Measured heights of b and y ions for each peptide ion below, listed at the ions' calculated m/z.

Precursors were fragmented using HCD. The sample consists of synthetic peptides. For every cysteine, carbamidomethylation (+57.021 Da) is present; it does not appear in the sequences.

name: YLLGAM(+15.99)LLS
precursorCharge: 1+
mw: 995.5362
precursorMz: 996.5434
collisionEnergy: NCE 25
mz: [277.15, 479.25, 518.30, 550.29, 607.31, 665.33, 720.40, 778.42, 891.50]
int: [33, 166, 92, 33, 58, 597, 278, 1000, 667]
annotation: ["b2", "y4", "b5", "y5", "y6", "b6", "y7", "b7", "b8"]

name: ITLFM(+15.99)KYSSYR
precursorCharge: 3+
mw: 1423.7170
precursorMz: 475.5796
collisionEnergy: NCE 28
mz: [175.12, 215.14, 338.18, 402.21, 425.21, 475.29, 475.72, 512.25, 549.26, 605.80, 656.32, 675.31, 803.40, 950.44, 1097.51]
int: [34, 233, 10, 35, 55, 221, 200, 190, 477, 828, 1000, 242, 199, 67, 40]
annotation: ["y1", "b2", "y2", "y6++", "y3", "b4", "y7++", "y4", "y8++", "y9++", "y10++", "y5", "y6", "y7", "y8"]

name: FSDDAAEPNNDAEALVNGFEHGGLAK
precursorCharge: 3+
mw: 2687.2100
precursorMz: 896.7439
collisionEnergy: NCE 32
mz: [147.11, 218.15, 235.11, 350.13, 356.19, 388.26, 445.28, 465.16, 515.26, 536.20, 564.79, 582.34, 607.24, 621.34, 656.85, 711.38, 721.38, 736.28, 858.45, 871.43, 915.47, 928.45, 976.98, 1029.51, 1041.50, 1077.02, 1112.54, 1128.58, 1241.66, 1312.70, 1441.74, 1512.78, 1627.81, 1741.85, 1952.95]
int: [200, 92, 205, 179, 47, 33, 310, 245, 64, 162, 67, 390, 149, 42, 46, 153, 53, 189, 100, 65, 402, 68, 1000, 792, 62, 87, 42, 611, 312, 428, 281, 143, 60, 43, 36]
annotation: ["y1", "y2", "b2", "b3", "y7++", "y4", "y5", "b4", "y10++", "b5", "y11++", "y6", "b6", "y12++", "y13++", "y7", "y14++", "b7", "y8", "y17++", "y9", "y18++", "y19++", "y10", "y20++", "y21++", "y22++", "y11", "y12", "y13", "y14", "y15", "y16", "y17", "y19"]

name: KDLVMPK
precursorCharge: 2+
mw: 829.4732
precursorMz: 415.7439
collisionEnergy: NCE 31
mz: [147.11, 244.13, 244.17, 357.21, 375.21, 456.28, 474.27, 684.37, 702.39]
int: [156, 87, 1000, 59, 205, 98, 65, 45, 480]
annotation: ["y1", "b2", "y2", "b3", "y3", "b4", "y4", "b6", "y6"]

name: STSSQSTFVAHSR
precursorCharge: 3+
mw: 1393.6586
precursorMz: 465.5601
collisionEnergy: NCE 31
mz: [175.12, 189.09, 235.63, 262.15, 285.16, 358.70, 399.21, 409.22, 452.74, 470.25, 516.76, 560.28, 567.26, 569.32, 603.80, 716.38, 817.43, 904.46, 1032.52]
int: [202, 563, 77, 199, 72, 121, 372, 126, 198, 1000, 167, 294, 49, 523, 496, 506, 345, 559, 63]
annotation: ["y1", "b2", "y4++", "y2", "y5++", "y6++", "y3", "y7++", "y8++", "y4", "y9++", "y10++", "b11++", "y5", "y11++", "y6", "y7", "y8", "y9"]

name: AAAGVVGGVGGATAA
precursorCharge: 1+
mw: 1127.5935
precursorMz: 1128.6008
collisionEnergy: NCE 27
mz: [214.12, 262.14, 271.14, 370.21, 447.22, 469.28, 526.30, 546.29, 583.32, 603.31, 660.33, 682.39, 739.41, 759.40, 796.43, 867.47, 915.49, 968.52, 986.53, 1039.55]
int: [46, 53, 135, 768, 168, 540, 269, 140, 893, 312, 786, 1000, 248, 457, 320, 581, 77, 371, 75, 203]
annotation: ["b3", "y3", "b4", "b5", "y6", "b6", "b7", "y7", "b8", "y8", "y9", "b9", "b10", "y10", "b11", "b12", "y12", "b13", "y13", "b14"]

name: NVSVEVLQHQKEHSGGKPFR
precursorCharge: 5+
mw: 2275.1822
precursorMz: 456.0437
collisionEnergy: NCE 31
mz: [175.12, 183.12, 202.12, 210.12, 214.12, 301.15, 322.19, 374.71, 400.22, 419.24, 424.23, 443.24, 469.91, 512.60, 539.28, 550.29, 558.28, 567.80, 571.81, 577.29, 583.32, 626.33, 628.33, 635.84, 659.35, 661.38, 688.36, 704.37, 748.41, 768.39, 824.94, 885.47]
int: [276, 108, 56, 93, 237, 40, 57, 154, 35, 309, 559, 209, 333, 61, 64, 523, 63, 85, 148, 85, 536, 1000, 80, 120, 89, 153, 48, 265, 163, 88, 125, 53]
annotation: ["y1", "y4+++", "y5+++", "y3++", "b2", "b3", "y2", "y7++", "b4", "y3", "y11+++", "y8++", "y12+++", "y13+++", "b14+++", "y14+++", "b15+++", "b10++", "y10++", "b16+++", "y15+++", "y16+++", "b6", "y11++", "y17+++", "y6", "y18+++", "y12++", "y7", "y13++", "y14++", "y8"]

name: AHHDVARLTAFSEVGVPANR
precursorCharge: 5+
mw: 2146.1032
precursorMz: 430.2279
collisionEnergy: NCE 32
mz: [175.12, 209.10, 229.13, 289.16, 346.16, 360.20, 457.25, 461.19, 501.27, 536.79, 560.26, 610.32, 613.34, 631.29, 653.84, 718.36, 787.40, 1072.56]
int: [122, 299, 494, 72, 61, 307, 1000, 42, 87, 229, 13, 155, 50, 16, 137, 181, 12, 34]
annotation: ["y1", "b2", "y4++", "y2", "b3", "y3", "y4", "b4", "b9++", "b10++", "b5", "b11++", "y6", "b6", "b12++", "b13++", "b7", "b10"]

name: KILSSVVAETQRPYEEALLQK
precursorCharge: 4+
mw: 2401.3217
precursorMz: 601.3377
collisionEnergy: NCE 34
mz: [147.11, 242.19, 275.17, 355.27, 364.24, 388.26, 442.30, 501.34, 529.33, 572.38, 623.84, 628.40, 687.87, 701.42, 727.47, 738.40, 798.51, 802.92, 838.44, 887.97, 1090.58]
int: [266, 20, 241, 47, 24, 194, 38, 134, 257, 109, 37, 1000, 137, 44, 287, 518, 83, 456, 751, 159, 52]
annotation: ["y1", "b2", "y2", "b3", "b7++", "y3", "b4", "y4", "b5", "y5", "y10++", "b6", "y11++", "y6", "b7", "y12++", "b8", "y13++", "y14++", "y15++", "y9"]

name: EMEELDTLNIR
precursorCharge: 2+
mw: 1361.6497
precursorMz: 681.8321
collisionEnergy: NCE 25
mz: [175.12, 261.09, 288.20, 366.21, 390.13, 402.25, 422.75, 487.27, 515.33, 519.18, 551.79, 616.38, 617.31, 632.26, 731.40, 747.29, 844.49, 848.33, 961.42, 973.53, 1075.46, 1102.57, 1188.55, 1233.61]
int: [101, 164, 94, 4, 103, 263, 22, 11, 182, 106, 47, 352, 34, 66, 1000, 23, 593, 17, 12, 378, 6, 408, 11, 9]
annotation: ["y1", "b2", "y2", "y6++", "b3", "y3", "y7++", "y8++", "y4", "b4", "y9++", "y5", "y10++", "b5", "y6", "b6", "y7", "b7", "b8", "y8", "b9", "y9", "b10", "y10"]